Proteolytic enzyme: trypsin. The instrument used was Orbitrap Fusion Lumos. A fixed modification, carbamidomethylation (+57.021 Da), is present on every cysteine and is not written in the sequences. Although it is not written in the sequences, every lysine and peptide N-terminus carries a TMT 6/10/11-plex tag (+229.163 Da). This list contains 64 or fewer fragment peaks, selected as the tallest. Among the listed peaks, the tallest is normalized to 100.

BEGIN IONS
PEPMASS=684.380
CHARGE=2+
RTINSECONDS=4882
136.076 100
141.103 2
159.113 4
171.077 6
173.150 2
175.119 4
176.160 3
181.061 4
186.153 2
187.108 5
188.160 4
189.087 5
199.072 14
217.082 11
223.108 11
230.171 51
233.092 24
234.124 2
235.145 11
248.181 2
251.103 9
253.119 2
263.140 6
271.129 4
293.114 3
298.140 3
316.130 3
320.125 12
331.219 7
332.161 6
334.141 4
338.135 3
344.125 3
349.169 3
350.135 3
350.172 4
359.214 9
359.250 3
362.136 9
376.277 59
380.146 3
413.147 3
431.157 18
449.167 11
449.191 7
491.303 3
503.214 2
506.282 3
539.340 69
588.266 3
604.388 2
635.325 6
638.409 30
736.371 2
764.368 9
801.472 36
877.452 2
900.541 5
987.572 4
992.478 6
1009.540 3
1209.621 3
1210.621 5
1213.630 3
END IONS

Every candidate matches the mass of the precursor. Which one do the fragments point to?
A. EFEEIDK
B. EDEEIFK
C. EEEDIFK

The answer is A. Ion matches (b and y): 10 for A, 4 for B and 4 for C.

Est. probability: 99%
Interpreted peaks:
- y1 +K, 376.277
- y2 +D, 491.303
- y3 +I, 604.388
- y6 +FEE, 1009.540
- b1 +E, 359.214
- b2 +F, 506.282
- b3 +E, 635.325
- b4 +E, 764.368
- b5 +I, 877.452
- b6 +D, 992.478
- y1-NH3, 359.250
- a1, 331.219
- a4, 736.371
- tag ion, 230.171